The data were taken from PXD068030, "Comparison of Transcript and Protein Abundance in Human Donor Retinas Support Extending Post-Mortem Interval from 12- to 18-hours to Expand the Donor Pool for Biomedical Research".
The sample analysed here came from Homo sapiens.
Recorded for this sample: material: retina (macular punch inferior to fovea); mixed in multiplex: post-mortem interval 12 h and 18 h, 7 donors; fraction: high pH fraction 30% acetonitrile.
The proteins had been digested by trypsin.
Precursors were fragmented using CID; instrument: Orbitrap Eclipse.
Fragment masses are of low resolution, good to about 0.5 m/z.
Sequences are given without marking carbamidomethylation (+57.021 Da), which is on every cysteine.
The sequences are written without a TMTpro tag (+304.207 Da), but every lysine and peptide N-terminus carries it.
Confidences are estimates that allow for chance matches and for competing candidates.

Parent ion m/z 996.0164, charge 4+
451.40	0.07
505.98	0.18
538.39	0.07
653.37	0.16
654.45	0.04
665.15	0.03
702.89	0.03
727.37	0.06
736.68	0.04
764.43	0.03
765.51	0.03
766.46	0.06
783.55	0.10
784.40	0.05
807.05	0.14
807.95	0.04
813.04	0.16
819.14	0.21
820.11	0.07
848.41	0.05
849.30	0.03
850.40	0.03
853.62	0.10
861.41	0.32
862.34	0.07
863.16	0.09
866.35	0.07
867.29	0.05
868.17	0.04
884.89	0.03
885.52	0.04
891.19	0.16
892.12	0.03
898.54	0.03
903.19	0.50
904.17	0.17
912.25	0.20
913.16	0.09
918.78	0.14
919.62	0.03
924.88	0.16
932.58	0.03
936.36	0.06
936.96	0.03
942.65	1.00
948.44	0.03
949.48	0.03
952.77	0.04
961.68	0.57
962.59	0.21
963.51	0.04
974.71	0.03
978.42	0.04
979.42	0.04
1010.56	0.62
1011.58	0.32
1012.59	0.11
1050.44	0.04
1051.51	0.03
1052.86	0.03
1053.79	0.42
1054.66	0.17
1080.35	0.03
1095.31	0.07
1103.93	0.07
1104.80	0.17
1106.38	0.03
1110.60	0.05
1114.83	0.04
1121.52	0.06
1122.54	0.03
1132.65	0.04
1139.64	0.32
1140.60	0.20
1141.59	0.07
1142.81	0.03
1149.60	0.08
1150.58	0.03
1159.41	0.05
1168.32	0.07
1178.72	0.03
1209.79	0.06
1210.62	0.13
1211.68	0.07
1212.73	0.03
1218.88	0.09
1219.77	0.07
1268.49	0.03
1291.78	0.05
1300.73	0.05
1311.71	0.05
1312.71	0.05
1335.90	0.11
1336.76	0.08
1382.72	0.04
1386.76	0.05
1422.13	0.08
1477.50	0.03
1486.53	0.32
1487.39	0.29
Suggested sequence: VENHYDFQDIASVVALTQTYATAEPFIDSK 99%
Modified residues: only the fixed ones
Molecular formula: C168[13C]14H276N38[15N]4O57
Calculated mass: 3980.0341 Da
Precursor mass error: +0.6 ppm
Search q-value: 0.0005
Protein's organism: Homo sapiens
Neutral mass: 3980.036 Da
Order taken from the database: V1-I10, S12-V13, A15-L16, T17-T19, P25-I27
Peak assignments:
ion	m/z
y1	451.40
y6^2	505.98
y2	538.39
y3	653.37
y3 iso1	654.45
b10^2	783.55
b11^2	819.14
b13^2	912.25
b14^2	961.68
y6	1010.56
y6 iso1	1011.58
b16^2	1053.79
y7	1139.64
y7 iso1	1140.60
y8	1210.62
y8 iso1	1211.68
b19^2	1218.88
y9	1311.71
y9 iso1	1312.71
b21^2	1335.90
y10	1382.72
b23^2	1422.13
b24^2	1486.53